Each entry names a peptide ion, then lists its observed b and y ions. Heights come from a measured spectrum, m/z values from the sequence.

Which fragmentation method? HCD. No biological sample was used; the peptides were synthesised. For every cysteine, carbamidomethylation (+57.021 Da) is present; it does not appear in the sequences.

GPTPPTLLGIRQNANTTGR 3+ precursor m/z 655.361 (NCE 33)
155.081	12	b2
175.119	2	y1
256.129	9	b3
548.279	1	y5
565.805	2	y10²⁺
594.316	14	y11²⁺
650.858	18	y12²⁺
707.400	14	y13²⁺
757.924	26	y14²⁺
806.450	100	y15²⁺
854.976	95	y16²⁺
861.417	2	y8
905.500	25	y17²⁺

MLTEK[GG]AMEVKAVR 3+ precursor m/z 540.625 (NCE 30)
175.119	5	y1
237.163	1	y4²⁺
245.132	16	b2
274.187	2	y2
286.698	4	y5²⁺
345.224	10	y3
346.180	2	b3
416.739	2	y7²⁺
452.258	6	y8²⁺
473.319	11	y4
572.388	9	y5
573.327	35	y9²⁺
637.848	16	y10²⁺
688.372	100	y11²⁺
701.430	9	y6
744.914	26	y12²⁺
788.397	10	b6
832.471	17	y7
903.508	20	y8
1048.480	1	b8
1145.646	4	y9

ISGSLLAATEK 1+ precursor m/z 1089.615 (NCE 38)
147.113	36	y1
201.123	38	b2
258.145	56	b3
276.155	27	y2
345.177	100	b4
377.203	47	y3
448.240	38	y4
458.261	53	b5
519.277	39	y5
571.345	8	b6
632.361	16	y6
642.382	3	b7
745.445	3	y7
889.499	3	y9
976.531	3	y10

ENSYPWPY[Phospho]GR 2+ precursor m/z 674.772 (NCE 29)
175.119	1	y1
232.140	1	y2
244.093	6	b2
331.125	11	b3
379.655	1	y5²⁺
428.181	17	y6²⁺
475.170	1	y3
509.713	4	y7²⁺
572.223	40	y4
758.302	9	y5
855.355	100	y6
1018.418	5	y7
1105.450	7	y8

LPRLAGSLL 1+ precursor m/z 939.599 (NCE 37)
211.144	8	b2
367.245	27	b3
551.366	7	b5
695.420	9	b7
729.462	18	y7
808.504	8	b8
826.515	100	y8

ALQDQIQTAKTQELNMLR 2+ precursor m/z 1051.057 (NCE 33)
175.119	75	y1
185.128	10	b2
288.203	15	y2
313.187	20	b3
428.214	50	b4
533.286	15	y4
556.273	40	b5
646.370	35	y5
669.357	20	b6
775.413	10	y6
903.472	20	y7
958.997	35	y16²⁺
1004.519	100	y8
1132.614	80	y9
1203.651	70	y10
1304.699	75	y11
1432.758	80	y12
1545.842	20	y13

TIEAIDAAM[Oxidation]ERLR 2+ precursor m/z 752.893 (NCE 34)
175.119	37	y1
215.139	71	b2
288.203	14	y2
344.182	51	b3
415.219	49	b4
431.732	100	y7²⁺
444.304	20	y3
489.245	5	y8²⁺
528.303	8	b5
545.787	2	y9²⁺
573.347	6	y4
581.306	20	y10²⁺
643.330	9	b6
645.827	9	y11²⁺
702.369	3	y12²⁺
714.367	3	b7
791.419	3	y6
862.456	9	y7
977.483	8	y8
1090.567	3	y9
1161.604	3	y10
1217.583	3	b11
1290.647	3	y11
1330.667	2	b12

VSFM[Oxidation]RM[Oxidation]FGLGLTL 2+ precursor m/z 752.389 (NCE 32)
132.102	8	y1
187.108	6	b2
233.150	100	y2
346.234	3	y3
403.255	3	y4
494.723	17	b8²⁺
551.265	11	b9²⁺
579.775	32	b10²⁺
585.804	3	y10²⁺
636.317	4	b11²⁺
637.313	10	b5
686.841	10	b12²⁺
784.348	5	b6
931.416	9	b7
988.438	14	b8
1101.522	26	b9
1158.543	41	b10
1271.628	25	b11

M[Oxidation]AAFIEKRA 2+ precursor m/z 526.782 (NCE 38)
219.080	85	b2
246.156	10	y2
290.117	44	b3
308.692	7	y5²⁺
374.251	61	y3
382.227	17	y6²⁺
417.745	14	y7²⁺
437.185	5	b4
453.264	7	y8²⁺
503.294	50	y4
616.378	62	y5
763.446	100	y6
834.483	78	y7
905.520	24	y8

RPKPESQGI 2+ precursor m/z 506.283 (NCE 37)
132.102	43	y1
189.123	43	y2
254.161	100	b2
304.679	7	b5²⁺
317.182	6	y3
348.195	17	b6²⁺
382.256	58	b3
404.214	8	y4
412.225	19	b7²⁺
440.735	14	b8²⁺
608.352	61	b5
630.309	16	y6
695.383	32	b6
823.442	34	b7
855.457	5	y8
880.464	28	b8

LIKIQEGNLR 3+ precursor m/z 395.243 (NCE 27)
175.119	5	y1
227.175	5	b2
288.203	4	y2
355.270	7	b3
358.688	1	y6²⁺
402.246	5	y3
415.230	2	y7²⁺
459.267	25	y4
468.354	1	b4
479.277	100	y8²⁺
535.819	53	y9²⁺
588.310	20	y5
716.369	30	y6
829.453	35	y7

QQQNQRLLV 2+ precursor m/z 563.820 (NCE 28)
118.086	17	y1
231.170	28	y2
257.124	31	b2
385.183	6	b3
392.196	11	b6²⁺
435.761	6	y7²⁺
448.738	33	b7²⁺
499.226	3	b4
500.355	28	y4
505.281	39	b8²⁺
628.414	31	y5
742.457	64	y6
783.386	6	b6
870.516	100	y7
896.470	11	b7
998.574	6	y8
1009.554	6	b8

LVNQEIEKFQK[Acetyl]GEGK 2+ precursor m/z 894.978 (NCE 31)
204.134	85	y2
213.160	53	b2
327.203	40	b3
333.177	15	y3
390.198	88	y4
455.261	10	b4
560.304	64	y5
584.304	54	b5
688.362	34	y6
731.880	13	y12²⁺
788.902	100	y13²⁺
835.431	91	y7
838.436	10	y14²⁺
963.526	66	y8
1092.568	87	y9
1205.652	77	y10
1229.652	12	b10
1334.695	53	y11
1576.797	10	y13